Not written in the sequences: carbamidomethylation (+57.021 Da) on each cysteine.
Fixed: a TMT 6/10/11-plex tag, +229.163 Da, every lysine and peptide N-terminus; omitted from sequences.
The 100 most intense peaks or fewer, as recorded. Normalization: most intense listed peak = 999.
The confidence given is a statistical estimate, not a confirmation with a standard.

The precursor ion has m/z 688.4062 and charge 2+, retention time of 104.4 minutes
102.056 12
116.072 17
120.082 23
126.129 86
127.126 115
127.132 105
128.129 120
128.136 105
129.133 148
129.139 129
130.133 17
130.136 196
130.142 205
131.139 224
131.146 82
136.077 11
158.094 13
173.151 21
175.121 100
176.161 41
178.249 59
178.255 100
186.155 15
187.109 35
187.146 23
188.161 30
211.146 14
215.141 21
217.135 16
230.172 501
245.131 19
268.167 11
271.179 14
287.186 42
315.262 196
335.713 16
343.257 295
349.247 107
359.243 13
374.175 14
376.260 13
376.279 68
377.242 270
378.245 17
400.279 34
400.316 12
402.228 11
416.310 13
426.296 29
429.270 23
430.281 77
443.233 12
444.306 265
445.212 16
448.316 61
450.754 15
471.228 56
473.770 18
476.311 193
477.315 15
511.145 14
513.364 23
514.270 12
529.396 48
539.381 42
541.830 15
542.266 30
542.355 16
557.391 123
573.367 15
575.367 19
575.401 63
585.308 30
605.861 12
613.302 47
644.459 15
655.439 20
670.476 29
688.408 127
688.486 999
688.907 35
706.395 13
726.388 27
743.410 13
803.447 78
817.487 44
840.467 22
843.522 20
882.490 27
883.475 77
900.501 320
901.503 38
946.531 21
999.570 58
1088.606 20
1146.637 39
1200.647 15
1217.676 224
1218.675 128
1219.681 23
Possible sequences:
1. FVPPFEAAIR [99%]
Modifications: only the fixed ones
Molecular formula: C64[13C]4H103N14[15N]O15
Calculated mass: 1374.7863 Da
Intensity explained: 54%
Cleavages seen: 9 of 9
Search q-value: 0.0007
Protein's organism: Desulfitobacterium hafniense
Precursor neutral mass: 1374.798 Da
Annotation: 230.172 (whole tag), 900.501 (y8), 377.242 (b1), 131.139 (tag reporter), 130.142 (tag reporter), 130.136 (tag reporter), 476.311 (b2), 129.133 (tag reporter), 129.139 (tag reporter), 688.408 (p²⁺), 128.129 (tag reporter), 127.126 (tag reporter), 349.247 (a1), 128.136 (tag reporter), 127.132 (tag reporter), 175.121 (y1), 126.129 (tag reporter), 131.146 (tag reporter), 803.447 (y7), 883.475 (y8-NH3), 430.281 (y4), 448.316 (a2), 999.570 (y9), 471.228 (int(PPFE)), 613.302 (int(PPFEAA)), 817.487 (b5), 901.503 (y8 13C), 688.907 (p²⁺ 13C), 542.266 (int(PPFEA)), 882.490 (y8-H2O), 120.082 (imm F), 946.531 (b6), 1088.606 (b8), 130.133 (tag reporter), 378.245 (b1 13C), 445.212 (int(PFEA)), 477.315 (b2 13C), 450.754 (y8²⁺), 573.367 (b3), 271.179 (y2-NH3), 374.175 (int(PFE)), 359.243 (y3), 706.395 (y6), 158.094 (y1-NH3), 102.056 (imm E), 402.228 (y7²⁺)

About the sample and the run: The material is from Desulfitobacterium hafniense DCB-2. Conditions of this sample: strain: DCB-2; material: cells; extract: OFF-Gel peptide fraction; fraction: 07. Proteolysis was carried out with trypsin. Fragment spectra were generated by HCD and measured on Orbitrap Fusion Lumos.